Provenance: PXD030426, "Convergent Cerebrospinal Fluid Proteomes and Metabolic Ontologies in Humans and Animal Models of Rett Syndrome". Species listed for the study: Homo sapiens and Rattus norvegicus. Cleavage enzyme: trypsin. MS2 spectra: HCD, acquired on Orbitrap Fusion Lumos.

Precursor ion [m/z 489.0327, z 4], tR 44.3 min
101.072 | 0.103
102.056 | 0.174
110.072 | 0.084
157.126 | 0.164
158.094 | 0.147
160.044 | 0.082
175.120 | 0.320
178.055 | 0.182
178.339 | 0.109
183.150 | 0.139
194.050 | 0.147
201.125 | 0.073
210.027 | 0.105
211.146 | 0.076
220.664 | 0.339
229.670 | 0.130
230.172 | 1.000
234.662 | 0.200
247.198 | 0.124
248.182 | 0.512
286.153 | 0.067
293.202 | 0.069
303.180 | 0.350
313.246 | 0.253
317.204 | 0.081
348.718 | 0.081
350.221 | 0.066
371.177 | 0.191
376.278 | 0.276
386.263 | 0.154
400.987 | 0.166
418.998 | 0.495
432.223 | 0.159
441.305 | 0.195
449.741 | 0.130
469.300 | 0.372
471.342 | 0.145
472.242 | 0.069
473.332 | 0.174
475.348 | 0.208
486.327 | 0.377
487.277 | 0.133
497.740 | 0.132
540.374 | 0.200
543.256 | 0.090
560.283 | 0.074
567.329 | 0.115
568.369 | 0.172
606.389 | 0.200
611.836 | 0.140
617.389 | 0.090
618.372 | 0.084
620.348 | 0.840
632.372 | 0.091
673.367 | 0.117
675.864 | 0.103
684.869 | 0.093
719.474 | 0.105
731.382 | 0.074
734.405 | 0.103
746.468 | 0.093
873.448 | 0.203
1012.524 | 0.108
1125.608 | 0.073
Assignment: QK(tmt)VEPLRAELQEGAR [99%]
Mods: a TMT 6/10/11-plex tag on K2; Formula: C81[13C]4H146N25[15N]O26; Calculated monoisotopic mass: 1952.1006 Da; Precursor mass error: +0.6 ppm; Intensity explained: 49%; Cleavages seen: 9 of 14; Protein match: Apolipoprotein A-I (APOA1, P02647); Residues: 141-155; Protein's organism: Homo sapiens; Order not shown by the fragments: Q1-K2, P5-R7, A8-E9, G13-A14
Identified fragments: 101.07 (a1); 102.06 (Imm-E); 158.09 (y1-NH3); 175.12 (y1); 230.17 (tag ion); 234.66 (b2-H2O++); 286.15 (y3-NH3); 293.20 (b3++); 303.18 (y3); 348.72 (b4-H2O++); 432.22 (y4); 469.30 (b2-NH3); 486.33 (b2); 543.26 (y5-NH3); 560.28 (y5); 567.33 (internal PLRAE); 568.37 (b3-NH3); 611.84 (y11-NH3++); 620.35 (y11++); 632.37 (b9-NH3++); 673.37 (y6); 675.86 (y12-H2O++); 684.87 (y12++); 734.41 (y13++); 873.45 (y8); 1012.52 (y9-NH3); 1125.61 (y10-NH3)